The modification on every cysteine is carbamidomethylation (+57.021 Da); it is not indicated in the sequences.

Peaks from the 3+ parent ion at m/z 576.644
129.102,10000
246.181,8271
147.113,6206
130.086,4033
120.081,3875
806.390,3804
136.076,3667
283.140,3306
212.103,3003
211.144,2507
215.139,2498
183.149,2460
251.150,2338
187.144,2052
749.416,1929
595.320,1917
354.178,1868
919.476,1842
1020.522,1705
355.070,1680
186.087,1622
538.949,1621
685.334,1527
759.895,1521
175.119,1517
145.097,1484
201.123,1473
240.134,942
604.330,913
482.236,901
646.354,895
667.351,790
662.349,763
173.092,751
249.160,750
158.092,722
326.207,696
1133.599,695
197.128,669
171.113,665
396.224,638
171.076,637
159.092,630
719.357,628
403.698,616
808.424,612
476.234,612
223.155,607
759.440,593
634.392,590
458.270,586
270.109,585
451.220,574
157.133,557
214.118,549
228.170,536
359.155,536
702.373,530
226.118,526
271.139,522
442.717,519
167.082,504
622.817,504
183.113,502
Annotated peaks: 147.113 = y1 +K | 246.181 = y2 +V | 476.234 = y4 +DD | 604.330 = y5 +K | 719.357 = y6 +D | 806.390 = y7 +S | 403.698 = y7^2 | 919.476 = y8 +L | 1020.522 = y9 +T | 1133.599 = y10 +L | 702.373 = y13^2 +AAQ | 538.949 = y15^3 +PN | 211.144 = b2 +LP | 396.224 = b4 +NA | 595.320 = b6 +AQ | 129.102 = y1-H2O | 130.086 = y1-NH3 | 228.170 = y2-H2O | 622.817 = y11-NH3^2 | 183.149 = a2 | 271.139 = internal-AAQ | 283.140 = internal-PNA | 354.178 = internal-PNAA | 359.155 = internal-DKD | 482.236 = internal-PNAAQ
Proposed sequence: LPNAAQLTLSDKDDVK - 99%
Mods: none | Molecular formula: C74H126N20O27 | Calculated mass: 1726.9101 Da | Bonds covered: 13 of 15 | Protein: Basal-body rod modification protein FlgD (flgD, C7GBV5) | Protein's organism: Roseburia intestinalis | Measured neutral mass: 1726.910 Da

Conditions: Organism of origin: Roseburia intestinalis L1-82. Sample conditions: strain: L1-82; genome: PRJNA30005; medium: YCFA with 0.5% acetylated galactoglucomannan; time: mid-exponential phase. For digestion, trypsin was used. The mass spectrometer used was Q Exactive, with HCD as the fragmentation method.